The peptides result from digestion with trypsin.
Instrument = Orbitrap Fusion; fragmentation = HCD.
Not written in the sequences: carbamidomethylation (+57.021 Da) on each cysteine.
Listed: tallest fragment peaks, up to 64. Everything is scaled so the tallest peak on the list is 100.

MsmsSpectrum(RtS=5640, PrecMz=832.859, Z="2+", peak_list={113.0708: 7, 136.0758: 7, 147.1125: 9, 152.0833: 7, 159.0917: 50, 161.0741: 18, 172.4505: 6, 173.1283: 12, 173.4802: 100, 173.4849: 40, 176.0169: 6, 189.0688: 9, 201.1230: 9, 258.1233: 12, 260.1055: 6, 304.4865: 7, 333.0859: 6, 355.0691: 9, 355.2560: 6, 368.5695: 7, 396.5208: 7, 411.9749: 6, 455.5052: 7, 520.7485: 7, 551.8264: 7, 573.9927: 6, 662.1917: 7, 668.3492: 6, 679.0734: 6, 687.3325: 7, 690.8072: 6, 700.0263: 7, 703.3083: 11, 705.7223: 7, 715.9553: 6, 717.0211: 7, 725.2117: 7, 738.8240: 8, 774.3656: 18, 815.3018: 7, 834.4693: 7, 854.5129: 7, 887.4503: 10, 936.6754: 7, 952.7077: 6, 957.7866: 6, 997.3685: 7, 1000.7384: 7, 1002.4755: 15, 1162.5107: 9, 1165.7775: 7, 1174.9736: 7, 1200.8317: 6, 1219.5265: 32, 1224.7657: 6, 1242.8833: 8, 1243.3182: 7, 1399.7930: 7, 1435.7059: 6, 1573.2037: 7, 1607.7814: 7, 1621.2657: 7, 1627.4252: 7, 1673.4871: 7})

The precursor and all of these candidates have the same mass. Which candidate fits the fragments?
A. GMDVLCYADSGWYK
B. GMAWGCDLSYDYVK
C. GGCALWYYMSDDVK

Answer B: GMAWGCDLSYDYVK. How many b and y ions match? 3 for A, 11 for B and 1 for C.

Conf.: very high
Labelled peaks: [(136.0758, "immonium Y"), (147.1125, "y1"), (159.0917, "immonium W"), (161.0741, "a2"), (189.0688, "b2"), (260.1055, "b3"), (333.0859, "internal GCD"), (687.3325, "y5"), (703.3083, "y11^2"), (738.8240, "y12^2"), (774.3656, "y6"), (887.4503, "y7"), (1002.4755, "y8"), (1162.5107, "y9"), (1219.5265, "y10")]